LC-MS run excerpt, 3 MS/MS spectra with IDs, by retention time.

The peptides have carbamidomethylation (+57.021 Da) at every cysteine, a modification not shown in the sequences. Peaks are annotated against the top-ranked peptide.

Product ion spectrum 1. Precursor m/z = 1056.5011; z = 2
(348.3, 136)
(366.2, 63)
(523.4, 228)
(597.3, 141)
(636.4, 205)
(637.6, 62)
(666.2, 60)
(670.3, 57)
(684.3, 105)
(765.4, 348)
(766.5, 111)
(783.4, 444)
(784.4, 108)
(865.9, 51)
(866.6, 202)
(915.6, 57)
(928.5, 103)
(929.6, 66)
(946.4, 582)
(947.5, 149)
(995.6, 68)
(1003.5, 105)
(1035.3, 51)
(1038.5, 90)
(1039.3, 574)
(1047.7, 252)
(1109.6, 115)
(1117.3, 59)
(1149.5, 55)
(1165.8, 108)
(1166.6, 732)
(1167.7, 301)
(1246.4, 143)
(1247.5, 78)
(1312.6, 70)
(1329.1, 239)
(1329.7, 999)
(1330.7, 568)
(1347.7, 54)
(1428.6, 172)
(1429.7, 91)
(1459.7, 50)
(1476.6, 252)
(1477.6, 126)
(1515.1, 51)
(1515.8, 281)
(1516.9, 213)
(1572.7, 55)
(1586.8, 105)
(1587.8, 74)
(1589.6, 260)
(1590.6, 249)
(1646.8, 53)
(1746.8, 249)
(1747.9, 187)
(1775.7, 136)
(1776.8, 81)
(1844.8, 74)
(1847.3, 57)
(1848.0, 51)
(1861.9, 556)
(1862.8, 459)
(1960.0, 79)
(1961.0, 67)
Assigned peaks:
523.4: y5
636.4: y6
866.6: y8
995.6: y9
1109.6: y10
1166.6: y11
1329.7: y12
1428.6: y13
1515.8: y14
1586.8: y15
1746.8: y16
1861.9: y17
366.2: b3
597.3: b5
684.3: b6
783.4: b7
946.4: b8
1003.5: b9
1117.3: b10
1246.4: b11
1347.7: b12
1476.6: b13
1589.6: b14
1646.8: b15
1775.7: b16
1960.0: b18
1149.5: y11-NH3
1312.6: y12-NH3
1844.8: y17-NH3
348.3: b3-H2O
666.2: b6-H2O
928.5: b8-H2O
1459.7: b13-NH3
1572.7: b14-NH3
765.4: y7 or b7-H2O
1047.7: precursor-H2O 2+
637.6: y6 isotope
784.4: b7 isotope
929.6: b8-H2O isotope
947.5: b8 isotope
1167.7: y11 isotope
1247.5: b11 isotope
1330.7: y12 isotope
1429.7: y13 isotope
1477.6: b13 isotope
1516.9: y14 isotope
1587.8: y15 isotope
1590.6: b14 isotope
1747.9: y16 isotope
1776.8: b16 isotope
1862.8: y17 isotope
1961.0: b18 isotope
Call: HIDCASVYGNETEIGEALK(+6.02)
Match confidence: high, 99%
Precursor error: -2.8 ppm | Share of listed intensity explained: 87%

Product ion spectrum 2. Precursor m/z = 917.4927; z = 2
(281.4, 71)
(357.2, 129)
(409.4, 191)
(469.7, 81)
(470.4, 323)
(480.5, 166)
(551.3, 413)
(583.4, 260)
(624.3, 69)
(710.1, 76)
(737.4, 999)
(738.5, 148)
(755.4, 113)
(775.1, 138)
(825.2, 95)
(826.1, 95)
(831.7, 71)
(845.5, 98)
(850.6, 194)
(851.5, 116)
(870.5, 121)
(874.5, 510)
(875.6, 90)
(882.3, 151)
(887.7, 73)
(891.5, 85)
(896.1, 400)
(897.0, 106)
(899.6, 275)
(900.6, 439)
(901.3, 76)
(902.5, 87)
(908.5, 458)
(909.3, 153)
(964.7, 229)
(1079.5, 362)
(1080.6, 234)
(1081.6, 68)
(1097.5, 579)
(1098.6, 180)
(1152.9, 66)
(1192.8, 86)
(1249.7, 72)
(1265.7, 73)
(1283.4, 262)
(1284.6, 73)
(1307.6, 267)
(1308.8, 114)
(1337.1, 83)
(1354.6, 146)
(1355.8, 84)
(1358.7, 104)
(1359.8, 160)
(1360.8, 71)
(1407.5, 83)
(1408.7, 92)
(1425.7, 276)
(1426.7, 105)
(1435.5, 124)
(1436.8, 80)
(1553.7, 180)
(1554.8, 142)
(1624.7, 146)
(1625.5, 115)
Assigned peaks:
281.4: y3
409.4: y4
480.5: y5
551.3: y6
737.4: y7
850.6: y8
964.7: y9
1079.5: y10
1192.8: y11
1307.6: y12
1435.5: y13
775.1: y14 2+
882.3: y16 2+
755.4: b7
870.5: b8
1097.5: b10
1283.4: b11
1354.6: b12
1425.7: b13
1553.7: b14
1624.7: b15
624.3: b6-H2O
1265.7: b11-H2O
1408.7: b13-NH3
908.5: precursor-H2O 2+
851.5: y8 isotope
1098.6: b10 isotope
1308.8: y12 isotope
1355.8: b12 isotope
1426.7: b13 isotope
1554.8: b14 isotope
1625.5: b15 isotope
Call: ALTLQDLDNIWAAQAGK(+6.02)
Match confidence: high, 99%
Precursor error: -1.1 ppm | Share of listed intensity explained: 59%

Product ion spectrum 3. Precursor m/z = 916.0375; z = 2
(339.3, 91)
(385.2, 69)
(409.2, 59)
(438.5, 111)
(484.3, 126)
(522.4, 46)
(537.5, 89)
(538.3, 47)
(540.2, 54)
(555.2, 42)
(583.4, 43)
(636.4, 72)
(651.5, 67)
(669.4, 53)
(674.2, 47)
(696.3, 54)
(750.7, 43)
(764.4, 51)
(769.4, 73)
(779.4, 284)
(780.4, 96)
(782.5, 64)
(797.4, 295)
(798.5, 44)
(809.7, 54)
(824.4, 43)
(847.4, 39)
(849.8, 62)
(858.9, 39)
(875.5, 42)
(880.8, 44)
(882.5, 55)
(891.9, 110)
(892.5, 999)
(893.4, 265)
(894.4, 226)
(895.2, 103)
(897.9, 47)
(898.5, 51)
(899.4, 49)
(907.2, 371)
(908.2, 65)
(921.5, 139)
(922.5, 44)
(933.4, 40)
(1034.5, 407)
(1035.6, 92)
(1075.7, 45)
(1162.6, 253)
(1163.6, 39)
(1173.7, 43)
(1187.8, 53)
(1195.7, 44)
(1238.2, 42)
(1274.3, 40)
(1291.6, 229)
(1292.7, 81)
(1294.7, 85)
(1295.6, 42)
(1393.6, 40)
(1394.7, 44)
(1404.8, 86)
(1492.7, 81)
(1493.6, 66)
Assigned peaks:
339.3: y3
438.5: y4
537.5: y5
636.4: y6
824.4: y8
921.5: y9
1034.5: y10
1162.6: y11
1291.6: y12
1404.8: y13
540.2: b5
669.4: b6
797.4: b7
1195.7: b11
1294.7: b12
1492.7: b14
409.2: b4-H2O
522.4: b5-H2O
651.5: b6-H2O
779.4: b7-H2O
892.5: b8-H2O
769.4: a7
882.5: a8
907.2: precursor-H2O 2+
798.5: b7 isotope
893.4: b8-H2O isotope
922.5: y9 isotope
1035.6: y10 isotope
1163.6: y11 isotope
1292.7: y12 isotope
1295.6: b12 isotope
1493.6: b14 isotope
Call: VLTILEQIPGMVVVADK(+6.02)
Match confidence: high, 99%
Precursor error: -1.5 ppm | Share of listed intensity explained: 71%

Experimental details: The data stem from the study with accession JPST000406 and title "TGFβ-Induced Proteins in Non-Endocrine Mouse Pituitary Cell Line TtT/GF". The sample under study is from Mus musculus. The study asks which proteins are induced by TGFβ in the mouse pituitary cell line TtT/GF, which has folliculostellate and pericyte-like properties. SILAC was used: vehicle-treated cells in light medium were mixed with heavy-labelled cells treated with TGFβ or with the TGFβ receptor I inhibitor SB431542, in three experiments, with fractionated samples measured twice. Sample conditions: strain: TtT/GF; material: cultured cells; silac mix: vehicle (light) and TGFβ (heavy); fraction: fraction 4. The protease used was trypsin. The instrument in this experiment was LTQ Orbitrap. Low-resolution MS/MS; allow 0.5 m/z on fragment masses.